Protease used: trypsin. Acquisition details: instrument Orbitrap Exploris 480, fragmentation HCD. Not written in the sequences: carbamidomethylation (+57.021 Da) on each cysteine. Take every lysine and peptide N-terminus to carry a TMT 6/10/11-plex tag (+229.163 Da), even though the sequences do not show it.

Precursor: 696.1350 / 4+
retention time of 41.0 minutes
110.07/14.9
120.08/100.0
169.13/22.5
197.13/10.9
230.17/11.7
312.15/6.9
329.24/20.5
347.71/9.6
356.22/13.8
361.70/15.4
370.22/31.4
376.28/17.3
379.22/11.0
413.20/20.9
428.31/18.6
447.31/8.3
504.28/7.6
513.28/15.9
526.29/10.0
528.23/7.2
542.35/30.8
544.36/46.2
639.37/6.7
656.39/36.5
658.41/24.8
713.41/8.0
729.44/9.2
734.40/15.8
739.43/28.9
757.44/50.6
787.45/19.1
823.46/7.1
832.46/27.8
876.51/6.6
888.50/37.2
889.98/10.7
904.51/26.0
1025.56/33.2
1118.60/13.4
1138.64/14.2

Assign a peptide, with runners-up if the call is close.
VVNNTFVDPVTDILHTENPAK
Probability: 99%
Other contenders: -

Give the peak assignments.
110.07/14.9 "immonium H"
120.08/100.0 "immonium F"
169.13/22.5 "PV-CO internal"
197.13/10.9 "PV internal"
230.17/11.7 "tag ion"
312.15/6.9 "VDP internal"
329.24/20.5 "b1"
347.71/9.6 "unassigned"
356.22/13.8 "unassigned"
361.70/15.4 "unassigned"
370.22/31.4 "unassigned"
376.28/17.3 "y1"
379.22/11.0 "unassigned"
413.20/20.9 "DPVT internal"
428.31/18.6 "b2"
447.31/8.3 "y2"
504.28/7.6 "y7-H2O²⁺"
513.28/15.9 "y7²⁺"
526.29/10.0 "PVTDI internal"
528.23/7.2 "unassigned"
542.35/30.8 "b3"
544.36/46.2 "y3"
639.37/6.7 "b4-NH3"
656.39/36.5 "b4"
658.41/24.8 "y4"
713.41/8.0 "unassigned"
729.44/9.2 "a5"
734.40/15.8 "y11²⁺"
739.43/28.9 "b5-H2O"
757.44/50.6 "b5"
787.45/19.1 "y5"
823.46/7.1 "y13-H2O²⁺"
832.46/27.8 "y13²⁺"
876.51/6.6 "a6"
888.50/37.2 "y6"
889.98/10.7 "y14²⁺"
904.51/26.0 "b6"
1025.56/33.2 "y7"
1118.60/13.4 "b8"
1138.64/14.2 "y8"

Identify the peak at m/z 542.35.
For m/z 542.35, the assignment is b3: the first 3 residues (VVN), charge 1+.